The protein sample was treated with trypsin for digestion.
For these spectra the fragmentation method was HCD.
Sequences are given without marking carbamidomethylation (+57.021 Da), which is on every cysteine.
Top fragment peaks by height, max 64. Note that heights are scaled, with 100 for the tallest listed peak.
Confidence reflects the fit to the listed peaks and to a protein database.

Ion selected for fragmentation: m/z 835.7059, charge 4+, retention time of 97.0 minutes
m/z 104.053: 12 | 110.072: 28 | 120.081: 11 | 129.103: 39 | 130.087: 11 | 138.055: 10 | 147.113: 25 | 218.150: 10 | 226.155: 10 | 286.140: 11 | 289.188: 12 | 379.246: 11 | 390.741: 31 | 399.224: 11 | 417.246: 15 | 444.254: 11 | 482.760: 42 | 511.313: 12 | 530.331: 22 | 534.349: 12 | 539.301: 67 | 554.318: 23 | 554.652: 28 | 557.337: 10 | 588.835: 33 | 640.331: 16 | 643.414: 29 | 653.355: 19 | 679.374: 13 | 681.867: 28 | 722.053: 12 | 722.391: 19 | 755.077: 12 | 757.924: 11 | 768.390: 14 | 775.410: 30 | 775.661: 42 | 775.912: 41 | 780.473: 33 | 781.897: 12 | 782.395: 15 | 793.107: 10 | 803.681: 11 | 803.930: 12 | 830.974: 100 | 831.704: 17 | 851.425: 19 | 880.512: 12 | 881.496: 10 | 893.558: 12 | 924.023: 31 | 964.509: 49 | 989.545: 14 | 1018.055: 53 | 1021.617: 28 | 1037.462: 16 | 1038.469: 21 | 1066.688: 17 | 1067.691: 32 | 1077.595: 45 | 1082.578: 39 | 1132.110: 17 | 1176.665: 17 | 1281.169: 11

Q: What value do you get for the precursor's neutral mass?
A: 3338.794 Da, calculated as (m/z − 1.00728) × 4.

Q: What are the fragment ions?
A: y1 at 147.113 | y2 at 218.150 | y3 at 289.188 | y4 at 417.246 | y5 at 530.331 | y6 at 643.414 | y7 at 780.473 | y7²⁺ at 390.741 | y8 at 893.558 | y10 at 1021.617 | y10²⁺ at 511.313 | y16²⁺ at 830.974 | y16³⁺ at 554.318 | y17²⁺ at 880.512 | y18²⁺ at 924.023 | y19²⁺ at 989.545 | y20²⁺ at 1018.055 | y21²⁺ at 1082.578 | y21³⁺ at 722.053 | y22²⁺ at 1132.110 | y22³⁺ at 755.077 | y29⁴⁺ at 775.410 | y30⁴⁺ at 803.681 | b3 at 379.246 | b7 at 851.425 | b8 at 964.509 | b8²⁺ at 482.760 | b9 at 1077.595 | b9²⁺ at 539.301 | b10 at 1176.665 | b10²⁺ at 588.835 | b11²⁺ at 653.355 | b12²⁺ at 681.867 | y1-H2O at 129.103 | y1-NH3 at 130.087 | b14-H2O²⁺ at 781.897 | b14-NH3²⁺ at 782.395 | int(PK) at 226.155 | int(VEG) at 286.140 | int(LVEG) at 399.224 | int(PKDEAV) at 640.331 | imm(M) at 104.053 | imm(H) at 110.072 | y16³⁺ isotope at 554.652 | y21³⁺ isotope at 722.391 | y29⁴⁺ isotope at 775.661 | y29⁴⁺ 2nd isotope at 775.912 | y30⁴⁺ isotope at 803.930

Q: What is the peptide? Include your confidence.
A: KLHDEDLLLVEGMSVPKDEAVGALHLIQAAK (secure, 99%)